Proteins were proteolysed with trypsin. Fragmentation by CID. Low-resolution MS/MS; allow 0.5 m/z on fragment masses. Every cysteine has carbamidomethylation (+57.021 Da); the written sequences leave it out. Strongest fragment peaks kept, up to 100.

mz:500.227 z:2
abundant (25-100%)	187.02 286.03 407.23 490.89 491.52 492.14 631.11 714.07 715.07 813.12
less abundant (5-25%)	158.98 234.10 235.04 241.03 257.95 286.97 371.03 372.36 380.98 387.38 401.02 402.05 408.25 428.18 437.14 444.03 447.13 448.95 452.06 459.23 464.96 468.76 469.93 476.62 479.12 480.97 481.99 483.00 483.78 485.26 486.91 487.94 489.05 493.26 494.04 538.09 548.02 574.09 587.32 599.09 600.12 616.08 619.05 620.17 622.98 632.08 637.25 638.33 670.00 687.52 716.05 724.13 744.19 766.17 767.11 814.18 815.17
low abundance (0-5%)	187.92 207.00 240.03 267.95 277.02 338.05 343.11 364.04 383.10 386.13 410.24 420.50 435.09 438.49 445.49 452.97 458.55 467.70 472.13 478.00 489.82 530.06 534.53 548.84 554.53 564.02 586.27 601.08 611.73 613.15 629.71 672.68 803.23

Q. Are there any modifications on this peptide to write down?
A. Modified: yes (oxidation on M7).

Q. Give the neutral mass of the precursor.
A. 998.439 Da, i.e. (m/z − 1.00728) × 2.

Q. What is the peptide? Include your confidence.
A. DAVDFAM[Oxidation]SK
Conf.: 99%

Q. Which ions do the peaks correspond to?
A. a2 158.98; b2 187.02; y2 234.10; a3 257.95; b3-H2O 267.95; b3 286.03; y3-NH3 364.04; y3 380.98; b4-H2O 383.10; b4 401.02; y7++ 407.23; y4-NH3 435.09; y4 452.06; y4 iso1 452.97; precursor-H2O++ 490.89; precursor-NH3++ 492.14; b5-H2O 530.06; b5 548.02; b5 iso1 548.84; y5 599.09; b6 619.05; y6 714.07; y6 iso1 715.07; b7 766.17; b7 iso1 767.11; y7 813.12; y7 iso1 814.18

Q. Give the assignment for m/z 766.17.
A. m/z 766.17 is labelled b7, which refers to the first 7 residues (DAVDFAM), charge 1+.

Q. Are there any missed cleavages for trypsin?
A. None were missed.

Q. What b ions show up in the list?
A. b2, b3, b4, b5, b6 and b7.